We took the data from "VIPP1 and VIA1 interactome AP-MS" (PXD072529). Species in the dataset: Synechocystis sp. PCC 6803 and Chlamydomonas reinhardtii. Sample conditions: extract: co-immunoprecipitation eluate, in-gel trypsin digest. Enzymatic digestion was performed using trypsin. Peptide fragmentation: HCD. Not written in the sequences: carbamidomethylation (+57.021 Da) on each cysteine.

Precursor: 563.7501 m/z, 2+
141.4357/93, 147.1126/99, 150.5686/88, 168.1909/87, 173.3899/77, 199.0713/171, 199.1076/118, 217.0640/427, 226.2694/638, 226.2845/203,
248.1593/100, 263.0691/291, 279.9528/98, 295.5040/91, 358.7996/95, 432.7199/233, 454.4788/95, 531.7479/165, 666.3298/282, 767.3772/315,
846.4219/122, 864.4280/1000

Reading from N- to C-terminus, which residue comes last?
K = lysine.

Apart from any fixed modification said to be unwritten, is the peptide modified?
Yes, this peptide has oxidation on M1.

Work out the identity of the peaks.
y1 at 147.1126, b2-CH4SO at 199.0713, internal PT at 199.1076, y2 at 248.1593, b2 at 263.0691, y8(2+) at 432.7199, parent-CH4SO(2+) at 531.7479, y6 at 666.3298, y7 at 767.3772, y8-H2O at 846.4219, y8 at 864.4280

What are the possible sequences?
M(+15.99)DPTTSETTK (prob. 99%)

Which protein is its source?
F-ATPase gamma subunit (CHLRE_15g635850v5, A0A2K3CWG2, Chlamydomonas reinhardtii), residues 136 to 145.

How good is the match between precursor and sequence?
Referenced to the computed m/z of 563.7503, the error is -0.3 ppm.

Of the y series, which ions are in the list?
y1, y2, y6, y7 and y8.